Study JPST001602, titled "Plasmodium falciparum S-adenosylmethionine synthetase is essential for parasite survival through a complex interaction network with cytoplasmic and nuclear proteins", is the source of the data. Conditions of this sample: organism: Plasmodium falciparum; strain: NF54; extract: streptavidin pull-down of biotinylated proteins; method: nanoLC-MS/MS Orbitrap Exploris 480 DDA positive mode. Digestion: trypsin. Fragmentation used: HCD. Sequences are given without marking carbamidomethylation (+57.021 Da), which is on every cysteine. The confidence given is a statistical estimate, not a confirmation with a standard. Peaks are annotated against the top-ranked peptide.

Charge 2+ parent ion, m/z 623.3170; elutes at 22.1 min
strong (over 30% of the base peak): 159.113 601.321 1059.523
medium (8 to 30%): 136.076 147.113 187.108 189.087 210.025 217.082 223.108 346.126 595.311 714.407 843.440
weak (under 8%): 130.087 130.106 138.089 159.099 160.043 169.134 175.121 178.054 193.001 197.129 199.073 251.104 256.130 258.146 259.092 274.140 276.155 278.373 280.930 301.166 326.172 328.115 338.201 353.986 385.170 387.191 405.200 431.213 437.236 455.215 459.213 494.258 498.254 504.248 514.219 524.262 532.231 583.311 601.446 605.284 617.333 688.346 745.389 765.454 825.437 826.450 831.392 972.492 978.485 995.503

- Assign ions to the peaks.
  y1 at 147.113 | y2 at 276.155 | y3 at 405.200 | y5 at 601.321 | y5++ at 301.166 | y6 at 714.407 | y7 at 843.440 | y8 at 972.492 | y9 at 1059.523 | b2 at 187.108 | b3 at 274.140 | b5 at 532.231 | y1-NH3 at 130.087 | y2-H2O at 258.146 | y3-H2O at 387.191 | y5-H2O at 583.311 | y7-H2O at 825.437 | b3-H2O at 256.130 | b4-H2O at 385.170 | b5-H2O at 514.219 | a2 at 159.113 | int PV-CO at 169.134 | int SE-CO at 189.087 | int PV at 197.129 | int SE-H2O at 199.073 | int SE at 217.082 | int EE at 259.092 | int PVE at 326.172 | int SEE-H2O at 328.115 | int SEE at 346.126 | int PVEE at 455.215 | int SEEI at 459.213

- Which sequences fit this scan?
  SVSEEIPVEEK
Chance of being right: 0.99

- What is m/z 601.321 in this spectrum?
  That peak, m/z 601.321, is y5: the last 5 residues (PVEEK), charge 1+.

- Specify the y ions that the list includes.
  y1, y2, y3, y5, y6, y7, y8 and y9.

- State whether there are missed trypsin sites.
  There are none.